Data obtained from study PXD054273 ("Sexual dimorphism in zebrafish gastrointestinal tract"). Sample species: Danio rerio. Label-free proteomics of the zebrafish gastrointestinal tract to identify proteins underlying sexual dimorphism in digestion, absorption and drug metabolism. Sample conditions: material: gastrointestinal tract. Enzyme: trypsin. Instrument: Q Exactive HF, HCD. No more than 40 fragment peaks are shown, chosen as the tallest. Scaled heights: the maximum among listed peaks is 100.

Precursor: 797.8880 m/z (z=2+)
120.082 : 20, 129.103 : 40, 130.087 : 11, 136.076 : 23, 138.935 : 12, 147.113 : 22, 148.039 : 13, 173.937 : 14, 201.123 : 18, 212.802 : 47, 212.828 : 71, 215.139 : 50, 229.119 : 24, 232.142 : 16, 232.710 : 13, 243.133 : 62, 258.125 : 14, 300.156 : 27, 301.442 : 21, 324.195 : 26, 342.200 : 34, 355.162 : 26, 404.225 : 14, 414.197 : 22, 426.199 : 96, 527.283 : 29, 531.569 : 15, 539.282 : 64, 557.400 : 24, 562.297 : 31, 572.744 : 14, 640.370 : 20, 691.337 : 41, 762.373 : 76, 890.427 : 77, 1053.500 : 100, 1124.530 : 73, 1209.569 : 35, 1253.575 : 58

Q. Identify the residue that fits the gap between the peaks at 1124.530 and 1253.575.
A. They sit 129.045 apart, and that matches glutamate (E) (residue mass 129.043).

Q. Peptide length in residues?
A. A total of 15 residues.

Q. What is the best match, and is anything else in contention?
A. ELVEAYQAESAATGR
Chance of being right: 99%

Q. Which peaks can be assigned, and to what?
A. 136.08 is Imm-Y | 201.12 is int VE-CO | 215.14 is a2 | 229.12 is int VE | 232.14 is y2 | 243.13 is b2 | 300.16 is int VEA | 324.20 is b3-H2O | 342.20 is b3 | 404.23 is y4 | 562.30 is y6 | 691.34 is y7 | 762.37 is y8 | 890.43 is y9 | 1053.50 is y10 | 1124.53 is y11 | 1253.58 is y12